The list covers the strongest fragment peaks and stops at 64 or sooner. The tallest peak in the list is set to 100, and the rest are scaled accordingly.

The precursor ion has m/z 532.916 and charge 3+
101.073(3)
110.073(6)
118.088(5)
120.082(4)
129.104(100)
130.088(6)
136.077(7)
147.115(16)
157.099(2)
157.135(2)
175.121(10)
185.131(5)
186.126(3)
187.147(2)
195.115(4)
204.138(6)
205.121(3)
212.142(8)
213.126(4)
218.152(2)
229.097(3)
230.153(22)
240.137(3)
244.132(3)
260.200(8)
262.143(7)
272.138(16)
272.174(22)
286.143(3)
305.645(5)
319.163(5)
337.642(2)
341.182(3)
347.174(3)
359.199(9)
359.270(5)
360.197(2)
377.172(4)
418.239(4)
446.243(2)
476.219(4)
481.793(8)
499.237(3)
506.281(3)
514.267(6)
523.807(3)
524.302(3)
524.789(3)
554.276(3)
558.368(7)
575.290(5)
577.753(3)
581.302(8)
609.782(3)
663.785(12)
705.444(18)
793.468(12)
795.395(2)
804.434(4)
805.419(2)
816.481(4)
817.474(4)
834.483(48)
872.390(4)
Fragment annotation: y1 (147.12); y2 (204.14); y3 (319.16); y4 (418.24); y5 (581.30); y7 (795.40); b6++ (337.64); y1-H2O (129.10); y1-NH3 (130.09); y2-H2O (186.13); immonium H (110.07); immonium F (120.08); immonium Y (136.08)
Best hit: M[+15.9949]AGHFNAGDVYVDGK
Assignment confidence: 90%
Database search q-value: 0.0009
From protein: Ribonuclease J (rnj, A0AAW9K8Y8)
Protein's organism: Carnobacterium maltaromaticum
Observed mass: 1595.726 Da
Residues whose order the peaks leave open: M1-N6, A7-G8, D9-V10
Apparently also in the isolation window: TKEFAQVLK [z=2] - b2 (230.15); y2 (260.20); b3 (359.20); y3 (359.27); y5 (558.37); b7 (804.43); y7 (834.48)

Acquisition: Sample details: material: bacterial cells; medium: meat simulation medium; time: exponential growth phase. The proteins underwent trypsin digestion. The peptide ions were fragmented by HCD; the mass spectrometer was Q Exactive HF-X.